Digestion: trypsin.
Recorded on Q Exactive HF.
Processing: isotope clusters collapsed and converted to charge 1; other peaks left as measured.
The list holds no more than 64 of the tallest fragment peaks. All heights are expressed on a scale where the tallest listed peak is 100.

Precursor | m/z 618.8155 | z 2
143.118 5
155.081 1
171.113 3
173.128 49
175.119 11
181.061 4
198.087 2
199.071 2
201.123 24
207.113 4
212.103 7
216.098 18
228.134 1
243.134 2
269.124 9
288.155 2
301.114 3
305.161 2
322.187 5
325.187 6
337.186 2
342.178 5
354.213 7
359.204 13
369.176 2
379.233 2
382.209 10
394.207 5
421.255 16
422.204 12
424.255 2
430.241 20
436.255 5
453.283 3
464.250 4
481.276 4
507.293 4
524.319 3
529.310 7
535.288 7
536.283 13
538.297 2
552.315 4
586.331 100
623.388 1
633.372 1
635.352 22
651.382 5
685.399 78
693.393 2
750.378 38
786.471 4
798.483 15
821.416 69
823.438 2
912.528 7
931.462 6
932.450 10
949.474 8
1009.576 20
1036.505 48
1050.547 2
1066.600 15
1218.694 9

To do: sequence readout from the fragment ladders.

Precursor (2+) at m/z 618.8155: neutral mass 1235.616 Da.

y fragments, read from the C-terminus, starting with one water and one proton (19.018):
y1 175.119: +156.101 = R
y2 322.187: +147.068 = F
y3 421.255: +99.068 = V
y4 536.283: +115.028 = D
y5 635.352: +99.069 = V
y6 750.378: +115.026 = D
y7 821.416: +71.038 = A
y8 949.474: +128.058 = Q
y9 1036.505: +87.031 = S
Remaining mass between the last y ion and MH+: 200.12 = a gap, perhaps L/I + S, or T + V

Starting from a proton (1.007), the b series reads from the N-terminus:
b2 201.123: +200.116 = a gap, perhaps L/I + S, or T + V
b3 288.155: +87.032 = S

Sequence with mass gaps: (200.116 Da)SQADVDVFR.

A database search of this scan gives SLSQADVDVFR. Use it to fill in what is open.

The gap of 200.116 is SL, calculated 200.116.
Total: 1235.615 Da calculated, 1235.616 Da from the precursor.

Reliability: 0.99
Fragment annotation: 173.128 -> a2 | 175.119 -> y1 | 198.087 -> internal SQ-H2O | 201.123 -> b2 | 216.098 -> internal SQ | 288.155 -> b3 | 305.161 -> y2-NH3 | 322.187 -> y2 | 421.255 -> y3 | 536.283 -> y4 | 635.352 -> y5 | 750.378 -> y6 | 821.416 -> y7 | 931.462 -> y8-H2O | 932.450 -> y8-NH3 | 949.474 -> y8 | 1036.505 -> y9